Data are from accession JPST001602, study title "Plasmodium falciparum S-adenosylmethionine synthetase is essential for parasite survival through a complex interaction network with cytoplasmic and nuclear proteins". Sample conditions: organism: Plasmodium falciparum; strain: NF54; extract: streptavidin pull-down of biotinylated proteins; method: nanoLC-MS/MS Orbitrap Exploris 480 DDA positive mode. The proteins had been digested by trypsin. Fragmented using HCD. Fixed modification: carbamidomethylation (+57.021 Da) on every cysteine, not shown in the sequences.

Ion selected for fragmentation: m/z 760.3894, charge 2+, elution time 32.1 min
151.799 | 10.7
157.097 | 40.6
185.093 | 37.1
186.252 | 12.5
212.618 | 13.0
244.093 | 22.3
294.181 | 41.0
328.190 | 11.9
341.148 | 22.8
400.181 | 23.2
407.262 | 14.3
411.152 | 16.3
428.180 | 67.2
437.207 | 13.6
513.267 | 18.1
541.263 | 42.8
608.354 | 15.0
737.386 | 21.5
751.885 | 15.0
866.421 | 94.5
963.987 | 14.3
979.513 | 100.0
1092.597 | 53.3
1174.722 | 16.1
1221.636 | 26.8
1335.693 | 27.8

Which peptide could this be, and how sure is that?
SPNELIEENSIFK [high, 99%]

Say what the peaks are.
979.513 y8, 866.421 y7, 428.180 b4, 1092.597 y9, 541.263 b5, 294.181 y2, 157.097 a2, 185.093 b2, 1335.693 y11, 1221.636 y10, 400.181 a4, 341.148 int. PNE, 244.093 int. NE, 737.386 y6, 513.267 a5, 411.152 b4-NH3, 751.885 precursor-NH3(2+), 407.262 y3